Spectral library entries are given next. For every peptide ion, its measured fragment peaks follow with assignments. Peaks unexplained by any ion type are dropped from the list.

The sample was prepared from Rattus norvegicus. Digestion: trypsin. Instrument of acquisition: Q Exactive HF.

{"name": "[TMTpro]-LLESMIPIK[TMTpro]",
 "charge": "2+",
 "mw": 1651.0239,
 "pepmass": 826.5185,
 "MZ": [305.2146,390.3036,418.2987,451.3201,531.3829,564.4041,660.4235,661.4576,747.4579,774.5414,850.5029,860.4882,878.4982,963.5883,991.5825,1234.7432,1652.0303],
 "height": [247,94,301,532,142,63,156,999,242,127,109,136,473,72,479,52,570],
 "ion": ["cleaved tag","a(1)","b(1)","y(1)","b(2)","y(2)","b(3)","y(3)","b(4)","y(4)","a(5)","b(5)-H2O","b(5)","a(6)","b(6)","y(8)","p"]}
Posterior probability: 0.99

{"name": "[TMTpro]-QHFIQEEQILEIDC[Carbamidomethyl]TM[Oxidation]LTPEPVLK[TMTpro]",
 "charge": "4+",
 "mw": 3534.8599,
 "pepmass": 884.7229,
 "MZ": [110.0712,120.0807,169.1335,197.1284,199.1076,227.1025,243.1339,305.2143,433.2730,451.3199,564.4039,570.3317,663.4730,717.4004,760.5253,830.4852,958.5418,986.6208,1087.5856,1216.6283,1316.6917,1326.6678,1344.6868,1429.7771,1457.7719,1570.8551,1699.8976,1812.9807,1928.0068],
 "height": [76,187,125,102,81,114,63,136,56,542,306,134,64,192,731,214,173,630,172,312,92,58,999,69,764,324,655,72,132],
 "ion": ["Imm-H","Imm-F","int PV-CO","int PV","int TP","int PE","int LE","cleaved tag","b(1)","y(1)","y(2)","b(2)","y(3)","b(3)","y(4)","b(4)","b(5)","y(6)","b(6)","b(7)","a(8)","b(8)-H2O","b(8)","a(9)","b(9)","b(10)","b(11)","b(12)","b(13)"]}
Posterior probability: 0.99